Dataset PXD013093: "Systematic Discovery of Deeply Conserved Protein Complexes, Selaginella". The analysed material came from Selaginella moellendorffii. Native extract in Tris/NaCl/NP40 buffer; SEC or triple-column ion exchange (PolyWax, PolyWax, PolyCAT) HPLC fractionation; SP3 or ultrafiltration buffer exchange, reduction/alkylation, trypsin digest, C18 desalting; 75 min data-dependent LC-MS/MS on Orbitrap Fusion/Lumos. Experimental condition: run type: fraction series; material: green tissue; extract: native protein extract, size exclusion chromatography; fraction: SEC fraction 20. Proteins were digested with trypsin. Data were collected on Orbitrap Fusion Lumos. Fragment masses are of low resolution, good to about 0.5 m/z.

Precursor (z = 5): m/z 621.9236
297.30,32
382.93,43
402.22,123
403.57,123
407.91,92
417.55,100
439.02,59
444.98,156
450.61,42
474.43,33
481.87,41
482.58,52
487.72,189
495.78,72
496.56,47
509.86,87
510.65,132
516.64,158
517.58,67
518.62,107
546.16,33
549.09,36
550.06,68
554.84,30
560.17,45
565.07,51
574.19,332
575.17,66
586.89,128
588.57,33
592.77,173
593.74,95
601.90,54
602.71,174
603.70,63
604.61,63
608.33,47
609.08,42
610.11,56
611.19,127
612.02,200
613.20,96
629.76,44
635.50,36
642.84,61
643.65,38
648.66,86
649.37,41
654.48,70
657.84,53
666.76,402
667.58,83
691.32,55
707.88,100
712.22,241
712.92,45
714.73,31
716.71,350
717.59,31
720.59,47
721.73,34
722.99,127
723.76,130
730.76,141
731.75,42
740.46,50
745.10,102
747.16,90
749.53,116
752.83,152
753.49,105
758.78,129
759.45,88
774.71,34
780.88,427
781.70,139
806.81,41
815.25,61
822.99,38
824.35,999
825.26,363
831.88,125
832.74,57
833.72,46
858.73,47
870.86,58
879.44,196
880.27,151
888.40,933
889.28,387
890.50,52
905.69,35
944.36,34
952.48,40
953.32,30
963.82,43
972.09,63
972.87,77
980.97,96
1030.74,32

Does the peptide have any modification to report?
No, nothing to report.

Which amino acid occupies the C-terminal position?
K (lysine).

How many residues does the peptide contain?
28 amino acid residues.

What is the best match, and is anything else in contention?
IMIHQPLGGAQGQQSDIEIQANEILHHK [98%]

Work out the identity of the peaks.
722.99: y12(2+)
780.88: y13(2+)
824.35: y14(2+)
980.97: y17(2+)
417.55: b7(2+)
509.86: b10(2+)
574.19: b11(2+)
730.76: b14(2+)
831.88: b16(2+)
759.45: y6-NH3
666.76: b13(2+) or y11(2+)
888.40: y15(2+) or b17(2+)